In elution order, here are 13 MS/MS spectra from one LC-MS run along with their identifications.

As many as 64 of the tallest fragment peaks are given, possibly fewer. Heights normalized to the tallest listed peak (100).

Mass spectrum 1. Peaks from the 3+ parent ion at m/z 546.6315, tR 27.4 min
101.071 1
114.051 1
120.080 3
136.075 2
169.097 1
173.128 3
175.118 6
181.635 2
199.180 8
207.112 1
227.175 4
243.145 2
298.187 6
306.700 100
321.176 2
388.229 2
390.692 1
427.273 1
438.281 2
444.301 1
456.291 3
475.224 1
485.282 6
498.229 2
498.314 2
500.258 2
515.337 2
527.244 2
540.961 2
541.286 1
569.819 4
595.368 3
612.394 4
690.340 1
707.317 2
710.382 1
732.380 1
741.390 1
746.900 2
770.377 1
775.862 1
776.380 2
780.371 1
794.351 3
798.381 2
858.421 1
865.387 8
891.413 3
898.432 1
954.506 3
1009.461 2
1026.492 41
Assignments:
y1 175.118
y3 444.301
y4 515.337
y5 612.394
y5++ 306.700
y10++ 569.819
b5 500.258
b8 798.381
b10 1026.492
b14++ 732.380
y3-NH3 427.273
y4-NH3 498.314
y5-NH3 595.368
y5-NH3++ 298.187
y6-NH3 710.382
y13-NH3++ 746.900
b8-H2O 780.371
b8-H2O++ 390.692
b10-NH3 1009.461
a2 101.071
p-NH3+++ 540.961
internal PA 169.097
internal PALR 438.281
internal PNSID 527.244
Proposed sequence: GATNRPNSIDPALRR
Probability: 0.90

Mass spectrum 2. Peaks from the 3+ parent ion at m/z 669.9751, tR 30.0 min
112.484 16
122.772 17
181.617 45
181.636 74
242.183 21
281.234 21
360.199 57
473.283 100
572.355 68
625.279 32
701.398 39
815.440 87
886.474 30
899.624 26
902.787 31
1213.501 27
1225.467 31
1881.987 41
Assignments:
y3 360.199
y4 473.283
y5 572.355
y6 701.398
y7 815.440
y8 886.474
Proposed sequence: QTGSGTQSNM[Oxidation]NANEVIANR
Probability: 0.90

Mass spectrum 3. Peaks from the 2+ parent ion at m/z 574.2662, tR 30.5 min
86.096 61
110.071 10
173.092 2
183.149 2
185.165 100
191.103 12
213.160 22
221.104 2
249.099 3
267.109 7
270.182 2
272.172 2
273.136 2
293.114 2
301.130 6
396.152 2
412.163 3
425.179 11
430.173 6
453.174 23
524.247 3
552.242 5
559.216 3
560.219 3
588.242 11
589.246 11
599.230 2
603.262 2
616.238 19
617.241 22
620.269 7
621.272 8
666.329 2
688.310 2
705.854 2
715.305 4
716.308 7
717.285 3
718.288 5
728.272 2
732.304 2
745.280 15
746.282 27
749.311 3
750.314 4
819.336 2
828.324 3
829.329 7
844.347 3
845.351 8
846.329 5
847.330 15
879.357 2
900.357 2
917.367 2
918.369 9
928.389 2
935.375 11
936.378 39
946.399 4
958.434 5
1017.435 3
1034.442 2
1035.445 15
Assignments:
y2 191.103
y5 620.269
y6 749.311
y8 935.375
y9 1034.442
b2 213.160
b3 270.182
y2-H2O 173.092
y8-H2O 917.367
a2 185.165
internal EEH 396.152
internal EHY-H2O 412.163
internal EHY 430.173
internal GEEH 453.174
internal EEHY 559.216
immonium L/I 86.096
immonium H 110.071
Proposed sequence: IVGEEHYETA
Probability: 0.85
Other possibilities: something unlisted - 0.15

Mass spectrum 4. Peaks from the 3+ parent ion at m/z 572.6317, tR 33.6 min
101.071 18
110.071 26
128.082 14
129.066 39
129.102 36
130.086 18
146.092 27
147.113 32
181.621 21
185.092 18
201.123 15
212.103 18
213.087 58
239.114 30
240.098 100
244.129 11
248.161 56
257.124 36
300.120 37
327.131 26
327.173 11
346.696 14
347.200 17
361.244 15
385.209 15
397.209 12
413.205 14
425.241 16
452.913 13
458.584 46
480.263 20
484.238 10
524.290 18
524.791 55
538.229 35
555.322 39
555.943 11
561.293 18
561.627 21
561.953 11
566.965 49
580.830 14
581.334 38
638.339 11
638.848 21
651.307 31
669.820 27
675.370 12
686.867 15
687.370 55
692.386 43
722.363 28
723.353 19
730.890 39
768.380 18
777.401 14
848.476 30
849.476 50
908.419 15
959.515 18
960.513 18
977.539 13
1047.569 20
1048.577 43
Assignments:
y1 147.113
y2 248.161
y3 361.244
y5 555.322
y6 692.386
y6++ 346.696
y8 848.476
y10 1047.569
y10++ 524.290
y11++ 580.830
y12++ 638.339
y13++ 686.867
b2 257.124
y1-H2O 129.102
y1-NH3 130.086
y9-NH3 959.515
b2-H2O 239.114
b2-NH3 240.098
b3-NH3 327.131
b5-H2O 538.229
b6-H2O 651.307
b9-NH3 908.419
b13-NH3++ 669.820
a1 101.071
internal SP 185.092
internal PD 213.087
internal SPD 300.120
internal PDIA 397.209
internal SPDI 413.205
immonium H 110.071
y9-NH3 isotope 960.513
Proposed sequence: QQSPDIAQGVHGHLTK
Probability: 0.99

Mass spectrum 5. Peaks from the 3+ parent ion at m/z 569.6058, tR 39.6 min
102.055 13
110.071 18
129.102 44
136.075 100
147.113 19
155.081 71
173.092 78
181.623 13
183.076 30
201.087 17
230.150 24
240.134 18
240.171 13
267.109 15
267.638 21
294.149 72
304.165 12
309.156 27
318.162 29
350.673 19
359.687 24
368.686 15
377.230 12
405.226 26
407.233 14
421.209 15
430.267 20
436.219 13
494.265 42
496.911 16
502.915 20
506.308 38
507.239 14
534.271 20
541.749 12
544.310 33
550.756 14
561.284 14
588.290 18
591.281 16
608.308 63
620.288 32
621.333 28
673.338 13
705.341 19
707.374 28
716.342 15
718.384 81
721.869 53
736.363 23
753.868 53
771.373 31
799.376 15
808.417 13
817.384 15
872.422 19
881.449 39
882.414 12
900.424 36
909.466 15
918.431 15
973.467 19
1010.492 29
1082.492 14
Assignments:
y1 147.113
y2 294.149
y3 407.233
y4 494.265
y5 608.308
y6 771.373
y7 872.422
y8 973.467
y10++ 620.288
y12++ 705.341
y13++ 753.868
y13+++ 502.915
b2 201.087
y1-H2O 129.102
y2-CH4SO 230.150
y4-CH4SO 430.267
y5-CH4SO 544.310
y5-NH3 591.281
y6-CH4SO 707.374
y7-CH4SO 808.417
y8-CH4SO 909.466
y10-CH4SO++ 588.290
y12-CH4SO++ 673.338
y13-CH4SO++ 721.869
b2-H2O 183.076
b7-H2O 716.342
b8-H2O 817.384
b9-H2O 918.431
a1 102.055
a2 173.092
internal PG 155.081
internal HE 267.109
internal PGIH 405.226
internal PGIHE 534.271
immonium H 110.071
immonium Y 136.075
Proposed sequence: EAPGIHETTYNSIM[Oxidation]K
Probability: 0.99

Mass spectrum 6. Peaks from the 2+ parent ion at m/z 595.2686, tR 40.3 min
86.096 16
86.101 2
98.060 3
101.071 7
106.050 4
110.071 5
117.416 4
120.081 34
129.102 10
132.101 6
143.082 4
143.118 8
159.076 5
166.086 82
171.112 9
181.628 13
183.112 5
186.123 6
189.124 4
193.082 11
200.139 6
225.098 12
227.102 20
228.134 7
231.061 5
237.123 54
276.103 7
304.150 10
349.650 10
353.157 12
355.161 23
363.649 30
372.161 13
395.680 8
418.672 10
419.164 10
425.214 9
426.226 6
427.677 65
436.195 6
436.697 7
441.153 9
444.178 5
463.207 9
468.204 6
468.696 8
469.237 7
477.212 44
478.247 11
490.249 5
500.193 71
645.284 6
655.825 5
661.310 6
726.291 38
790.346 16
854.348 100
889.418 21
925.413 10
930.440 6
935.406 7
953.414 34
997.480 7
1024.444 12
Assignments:
y1 166.086
y2 237.123
b2 225.098
b3 353.157
b4 500.193
b6 726.291
b6++ 363.649
b7 854.348
b7++ 427.677
b8 953.414
b8++ 477.212
b9 1024.444
b4-CH4SO 436.195
b7-CH4SO 790.346
b7-H2O++ 418.672
b7-NH3++ 419.164
b8-CH4SO 889.418
b8-H2O 935.406
b8-H2O++ 468.204
b8-NH3++ 468.696
internal VA-CO 143.118
internal VA 171.112
internal QV-CO 200.139
internal PE 227.102
internal QV 228.134
internal QM[Oxidation] 276.103
internal PEQ 355.161
immonium Q 101.071
immonium H 110.071
immonium F 120.081
Proposed sequence: SHQM[Oxidation]PEQVAF
Probability: 0.99

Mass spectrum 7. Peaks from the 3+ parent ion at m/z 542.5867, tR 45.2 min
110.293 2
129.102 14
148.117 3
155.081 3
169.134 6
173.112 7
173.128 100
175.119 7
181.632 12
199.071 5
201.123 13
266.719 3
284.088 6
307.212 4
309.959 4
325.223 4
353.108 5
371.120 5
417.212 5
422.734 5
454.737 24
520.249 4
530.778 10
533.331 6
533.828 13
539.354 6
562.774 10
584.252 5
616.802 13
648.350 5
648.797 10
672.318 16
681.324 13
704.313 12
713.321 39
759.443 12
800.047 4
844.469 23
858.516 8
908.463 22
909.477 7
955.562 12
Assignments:
y1 175.119
y4 584.252
y7 908.463
y7++ 454.737
y9++ 562.774
y11++ 648.797
y12++ 713.321
b2 201.123
y4-CH4SO 520.249
y5-CH4SO 648.350
y7-CH4SO 844.469
y9-CH4SO++ 530.778
y11-CH4SO++ 616.802
y12-CH4SO++ 681.324
y12-H2O++ 704.313
a2 173.128
internal PVK 325.223
Proposed sequence: SIEGDSEPVKM[Oxidation]FDR
Probability: 0.90

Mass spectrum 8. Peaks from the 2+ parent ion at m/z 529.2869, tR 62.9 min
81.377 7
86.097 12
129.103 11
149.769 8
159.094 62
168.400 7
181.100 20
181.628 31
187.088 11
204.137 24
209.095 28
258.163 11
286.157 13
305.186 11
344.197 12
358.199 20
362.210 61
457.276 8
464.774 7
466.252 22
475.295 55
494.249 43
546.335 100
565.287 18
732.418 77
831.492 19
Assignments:
y2 204.137
y3 305.186
y4 362.210
y5 475.295
y6 546.335
y7 732.418
y8 831.492
y9++ 464.774
y1-H2O 129.103
y4-H2O 344.197
y7-NH3++ 358.199
b2-H2O 209.095
b4-H2O 494.249
b5-H2O 565.287
immonium L/I 86.097
immonium W 159.094
Proposed sequence: EPVWAIGTGK
Probability: 0.99

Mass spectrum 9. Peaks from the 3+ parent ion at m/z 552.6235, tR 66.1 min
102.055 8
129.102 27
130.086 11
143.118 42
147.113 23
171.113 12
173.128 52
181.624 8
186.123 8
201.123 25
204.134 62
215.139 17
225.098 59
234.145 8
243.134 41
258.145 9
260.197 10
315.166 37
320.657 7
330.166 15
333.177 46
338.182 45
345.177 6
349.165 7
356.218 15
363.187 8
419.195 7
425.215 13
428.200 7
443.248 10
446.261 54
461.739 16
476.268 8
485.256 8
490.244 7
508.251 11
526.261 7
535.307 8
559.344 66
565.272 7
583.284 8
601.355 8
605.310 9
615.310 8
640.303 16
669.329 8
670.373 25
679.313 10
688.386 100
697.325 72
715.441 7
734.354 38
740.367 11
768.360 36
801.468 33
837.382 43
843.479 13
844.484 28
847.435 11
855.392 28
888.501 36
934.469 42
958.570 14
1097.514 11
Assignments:
y1 147.113
y2 204.134
y3 333.177
y4 446.261
y5 559.344
y6 688.386
y7 801.468
y8 888.501
b2 225.098
b3 338.182
b4 425.215
b5 526.261
b6 583.284
b7 640.303
b7++ 320.657
b8 697.325
b8++ 349.165
b9 768.360
b10 855.392
b10++ 428.200
b12 1097.514
y1-H2O 129.102
y1-NH3 130.086
y2-H2O 186.123
y3-H2O 315.166
y6-H2O 670.373
b5-H2O 508.251
b6-H2O 565.272
b8-H2O 679.313
b10-H2O 837.382
b10-H2O++ 419.195
a8 669.329
a9 740.367
internal IS-CO 173.128
internal IS 201.123
internal LE-CO 215.139
internal LE 243.134
internal SLE 330.166
internal LEL 356.218
internal SLEL 443.248
internal ELLE 485.256
immonium E 102.055
Proposed sequence: SHISTGGGASLELLEGK
Probability: 0.99

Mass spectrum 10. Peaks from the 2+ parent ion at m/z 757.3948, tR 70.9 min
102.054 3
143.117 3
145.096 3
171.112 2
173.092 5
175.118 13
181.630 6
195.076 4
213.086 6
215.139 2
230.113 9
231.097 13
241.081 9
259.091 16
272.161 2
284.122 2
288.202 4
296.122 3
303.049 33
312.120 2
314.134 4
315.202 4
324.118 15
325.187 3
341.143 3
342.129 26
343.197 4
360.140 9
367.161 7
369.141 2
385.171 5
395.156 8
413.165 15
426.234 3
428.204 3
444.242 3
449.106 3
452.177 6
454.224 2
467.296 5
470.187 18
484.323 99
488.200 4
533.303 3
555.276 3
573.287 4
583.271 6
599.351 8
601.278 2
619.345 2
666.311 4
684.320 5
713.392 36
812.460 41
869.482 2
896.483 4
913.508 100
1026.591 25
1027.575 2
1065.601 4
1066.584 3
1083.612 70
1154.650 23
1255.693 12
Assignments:
y1 175.118
y2 288.202
y4 484.323
y5 599.351
y6 713.392
y7 812.460
y8 913.508
y9 1026.591
y10 1083.612
y11 1154.650
y12 1255.693
b2 259.091
b3 360.140
b5 488.200
b6 601.278
y4-NH3 467.296
y8-NH3 896.483
y10-H2O 1065.601
y10-NH3 1066.584
y10-H2O++ 533.303
y12-H2O++ 619.345
b2-H2O 241.081
b3-H2O 342.129
b4-H2O 413.165
b5-H2O 470.187
b6-H2O 583.271
b7-H2O 684.320
a1 102.054
a2 231.097
a6 573.287
internal GL-CO 143.117
internal TA-CO 145.096
internal GL 171.112
internal TA 173.092
internal DP 213.086
internal LT 215.139
internal TAG 230.113
internal GLT 272.161
internal TAGL 343.197
Proposed sequence: EETAGLTVNDPVLR
Probability: 0.99

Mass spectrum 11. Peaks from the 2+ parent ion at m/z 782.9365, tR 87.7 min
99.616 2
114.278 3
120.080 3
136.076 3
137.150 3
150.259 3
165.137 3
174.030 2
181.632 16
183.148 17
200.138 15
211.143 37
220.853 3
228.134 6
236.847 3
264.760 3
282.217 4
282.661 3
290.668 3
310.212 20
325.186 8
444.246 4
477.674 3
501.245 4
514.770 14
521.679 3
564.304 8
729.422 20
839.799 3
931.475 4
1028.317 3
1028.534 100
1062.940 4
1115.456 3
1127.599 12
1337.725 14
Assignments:
y7 729.422
y9 931.475
y10 1028.534
y10++ 514.770
y11 1127.599
y11++ 564.304
y13 1337.725
b2 228.134
b3 325.186
a2 200.138
internal LP-CO 183.148
internal LP 211.143
internal PIV 310.212
Proposed sequence: NLPIVPSDGPISTVR
Probability: 0.90

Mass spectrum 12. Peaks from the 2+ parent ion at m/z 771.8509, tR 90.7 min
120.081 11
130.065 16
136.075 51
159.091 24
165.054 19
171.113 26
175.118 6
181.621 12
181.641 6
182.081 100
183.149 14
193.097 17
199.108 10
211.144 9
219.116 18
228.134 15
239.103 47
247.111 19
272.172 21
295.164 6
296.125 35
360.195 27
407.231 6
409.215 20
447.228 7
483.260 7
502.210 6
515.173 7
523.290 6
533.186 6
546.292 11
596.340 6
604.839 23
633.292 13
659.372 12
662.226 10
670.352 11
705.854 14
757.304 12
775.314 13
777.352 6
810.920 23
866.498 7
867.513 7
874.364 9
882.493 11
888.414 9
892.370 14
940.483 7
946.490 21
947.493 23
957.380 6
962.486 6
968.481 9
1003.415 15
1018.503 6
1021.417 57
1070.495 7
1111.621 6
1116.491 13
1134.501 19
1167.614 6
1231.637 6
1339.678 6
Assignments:
y1 182.081
y2 239.103
y3 296.125
b2 247.111
b3 360.195
b4 447.228
b6 633.292
b8 777.352
b9 892.370
b10 1021.417
b11 1134.501
b9-H2O 874.364
b10-H2O 1003.415
b11-CH4SO 1070.495
b11-H2O 1116.491
a2 219.116
internal LG 171.113
internal LGG 228.134
immonium Y 136.075
Proposed sequence: M[Oxidation]VLSGEGSDEILGGY
Probability: 0.99

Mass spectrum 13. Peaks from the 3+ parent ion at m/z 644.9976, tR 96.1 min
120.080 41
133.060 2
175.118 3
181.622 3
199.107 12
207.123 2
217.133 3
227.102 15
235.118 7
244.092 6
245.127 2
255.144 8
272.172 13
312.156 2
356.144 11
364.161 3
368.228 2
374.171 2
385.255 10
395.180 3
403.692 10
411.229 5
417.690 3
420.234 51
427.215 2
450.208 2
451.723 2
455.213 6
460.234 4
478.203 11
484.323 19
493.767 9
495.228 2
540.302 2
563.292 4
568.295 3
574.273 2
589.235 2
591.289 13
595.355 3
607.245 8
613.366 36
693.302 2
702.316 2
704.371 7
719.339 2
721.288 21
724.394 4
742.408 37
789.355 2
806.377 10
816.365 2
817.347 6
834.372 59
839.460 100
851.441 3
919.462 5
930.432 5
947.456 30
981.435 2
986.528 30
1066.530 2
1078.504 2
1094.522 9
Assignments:
y1 175.118
y2 272.172
y3 385.255
y4 484.323
y5 613.366
y6 742.408
y7 839.460
y7++ 420.234
y8 986.528
y8++ 493.767
b2 244.092
b4 478.203
b5 607.245
b6 721.288
b7 834.372
b7++ 417.690
b8 947.456
b9 1094.522
y2-NH3 255.144
y3-NH3 368.228
y5-H2O 595.355
y6-H2O 724.394
y7-H2O++ 411.229
b5-H2O 589.235
b7-H2O 816.365
b7-NH3 817.347
b8-NH3 930.432
a4 450.208
a7 806.377
a8 919.462
a9 1066.530
internal PE-CO 199.107
internal PH-CO 207.123
internal FP-CO 217.133
internal PE 227.102
internal PH 235.118
internal FP 245.127
internal PEE 356.144
internal PHE 364.161
internal FPE 374.171
internal PEEV 455.213
internal PEEVL 568.295
internal PHENL 591.289
internal PHENLI 704.371
immonium F 120.080
Proposed sequence: DQPHENLIFPEEVLPR
Probability: 0.99

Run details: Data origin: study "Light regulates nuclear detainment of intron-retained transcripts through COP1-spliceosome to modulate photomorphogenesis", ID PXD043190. organism=Arabidopsis thaliana. Immunoprecipitation of tagged DCS proteins, on-bead Lys-C/trypsin digestion, StageTip cleanup; Easy-nLC 1200 with a 35 cm C18 column, 75 min gradient; Orbitrap Eclipse DDA with HCD fragmentation and ion-trap MS2. Sample details: genotype: DCS1 overexpression (YFP tag); treatment: immunoprecipitation bait DCS1 (YFP tag). Protein digestion was performed with trypsin. Peptides were fragmented with HCD.